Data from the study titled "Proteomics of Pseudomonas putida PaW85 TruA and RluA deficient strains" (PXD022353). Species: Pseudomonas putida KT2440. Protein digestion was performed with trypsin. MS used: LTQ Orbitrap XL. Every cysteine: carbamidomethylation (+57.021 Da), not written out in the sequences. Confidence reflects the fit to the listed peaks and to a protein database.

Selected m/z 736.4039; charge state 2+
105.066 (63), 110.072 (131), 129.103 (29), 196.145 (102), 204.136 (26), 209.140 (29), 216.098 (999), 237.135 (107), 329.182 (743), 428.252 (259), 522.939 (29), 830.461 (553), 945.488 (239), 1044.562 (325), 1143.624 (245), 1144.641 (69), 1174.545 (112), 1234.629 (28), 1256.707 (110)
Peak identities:
  830.461 y7
  945.488 y8 +D
  1044.562 y9 +V
  1143.624 y10 +V
  1256.707 y11 +L
  216.098 b2 +SQ
  329.182 b3 +L
  428.252 b4 +V
  129.103 y1-H2O
Peptide call: SQLVVDPSEEKLK, probability 0.90
Mods: none
Elemental formula: C64H110N16O23
Calculated mass: 1470.7930 Da
Error: +0.2 ppm
Matched intensity: 83%
Backbone bonds with an ion: 5 of 12
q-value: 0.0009
From protein: DUF1820 family protein (PP_4786, Q88DN8)
Protein positions: 47-59
Organism: Pseudomonas putida